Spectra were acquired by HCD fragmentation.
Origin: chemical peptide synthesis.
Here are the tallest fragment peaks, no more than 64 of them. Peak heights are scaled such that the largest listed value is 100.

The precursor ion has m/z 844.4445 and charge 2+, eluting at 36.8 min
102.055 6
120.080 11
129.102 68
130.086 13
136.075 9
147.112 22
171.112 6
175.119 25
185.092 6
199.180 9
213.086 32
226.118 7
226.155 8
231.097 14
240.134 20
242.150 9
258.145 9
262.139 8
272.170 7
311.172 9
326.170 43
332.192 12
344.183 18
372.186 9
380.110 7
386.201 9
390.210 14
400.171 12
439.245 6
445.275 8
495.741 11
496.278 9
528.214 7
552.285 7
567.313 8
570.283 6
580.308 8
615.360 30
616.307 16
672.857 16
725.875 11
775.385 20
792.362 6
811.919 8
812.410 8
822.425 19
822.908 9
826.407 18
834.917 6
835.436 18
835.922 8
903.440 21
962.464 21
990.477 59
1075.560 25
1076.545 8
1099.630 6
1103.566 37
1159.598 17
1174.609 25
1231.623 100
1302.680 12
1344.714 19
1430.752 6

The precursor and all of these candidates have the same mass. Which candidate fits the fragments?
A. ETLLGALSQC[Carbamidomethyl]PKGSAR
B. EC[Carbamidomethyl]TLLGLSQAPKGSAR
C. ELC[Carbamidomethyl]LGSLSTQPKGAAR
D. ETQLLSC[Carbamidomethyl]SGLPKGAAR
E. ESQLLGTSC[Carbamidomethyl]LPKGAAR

A

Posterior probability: 99%
Fragment assignments: 1231.623 is y(12), 990.477 is y(9), 326.170 is b(3)-H2O, 1103.566 is y(10), 213.086 is b(2)-H2O, 615.360 is y(6), 1174.609 is y(11), 175.119 is y(1), 903.440 is y(8), 775.385 is y(7), 1344.714 is y(13), 344.183 is b(3), 835.436 is p-H2O(2+), 616.307 is y(12)(2+), 672.857 is y(13)(2+), 231.097 is b(2), 390.210 is y(4), 495.741 is y(9)(2+), 242.150 is internal LGA, 496.278 is b(5)-H2O, 567.313 is b(6)-H2O, 835.922 is p-NH3(2+), 226.155 is internal PK, 552.285 is y(10)(2+), 102.055 is a(1), 171.112 is internal LG